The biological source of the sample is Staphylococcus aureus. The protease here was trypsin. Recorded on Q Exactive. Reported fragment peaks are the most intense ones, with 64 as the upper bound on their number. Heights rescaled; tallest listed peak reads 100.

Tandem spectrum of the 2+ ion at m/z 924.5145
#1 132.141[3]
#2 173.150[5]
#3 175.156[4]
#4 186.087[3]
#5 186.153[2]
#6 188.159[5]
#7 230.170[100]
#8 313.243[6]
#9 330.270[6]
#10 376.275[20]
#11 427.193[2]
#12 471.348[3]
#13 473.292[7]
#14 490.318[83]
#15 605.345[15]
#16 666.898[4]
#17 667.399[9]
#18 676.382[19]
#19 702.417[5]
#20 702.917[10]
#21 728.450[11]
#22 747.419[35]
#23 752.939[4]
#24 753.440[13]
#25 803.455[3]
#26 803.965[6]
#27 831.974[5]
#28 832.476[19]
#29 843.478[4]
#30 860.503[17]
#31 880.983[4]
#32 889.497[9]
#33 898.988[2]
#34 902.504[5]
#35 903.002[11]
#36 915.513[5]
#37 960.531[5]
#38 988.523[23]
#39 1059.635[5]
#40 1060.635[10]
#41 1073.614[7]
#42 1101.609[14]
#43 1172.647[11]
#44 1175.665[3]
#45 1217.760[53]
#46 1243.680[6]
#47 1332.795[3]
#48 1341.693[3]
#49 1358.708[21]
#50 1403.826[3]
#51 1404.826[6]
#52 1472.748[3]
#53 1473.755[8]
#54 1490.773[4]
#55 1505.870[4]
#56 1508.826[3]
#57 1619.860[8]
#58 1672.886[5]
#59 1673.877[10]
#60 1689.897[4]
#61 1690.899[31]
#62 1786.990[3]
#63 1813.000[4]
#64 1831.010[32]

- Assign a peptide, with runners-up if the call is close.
  ANGTTADK(+229.16)IAADNK(+229.16)
P(correct): 99%

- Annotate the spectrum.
  cleaved tag (230.170) | y2 (490.318) | y7 (1217.760) | y5 (747.419) | b8 (988.523) | b12 (1358.708) | y1 (376.275) | y4 (676.382) | y6 (860.503) | y3 (605.345) | b9 (1101.609) | b10 (1172.647) | y2-NH3 (473.292) | a9 (1073.614) | b11 (1243.680) | y12^2 (831.974) | a8 (960.531) | p-H2O^2 (915.513) | y9^2 (702.417) | y10^2 (752.939) | y6-NH3 (843.478) | y8^2 (666.898) | y8 (1332.795) | b2 (186.087) | internal K(+229.16)I (471.348) | b13 (1472.748) | b12-NH3 (1341.693) | y9 (1403.826) | b5-H2O (427.193)

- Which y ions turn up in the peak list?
  y1, y2, y3, y4, y5, y6, y7, y8, y9, y10 and y12.

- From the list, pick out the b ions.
  b2, b8, b9, b10, b11, b12 and b13.

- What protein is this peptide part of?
  Immunoglobulin G-binding protein A (spa, P38507), residues 429 to 442; number of other genes with the same peptide: 10.

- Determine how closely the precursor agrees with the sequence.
  Theory gives m/z 924.5150; the error is then -0.5 ppm.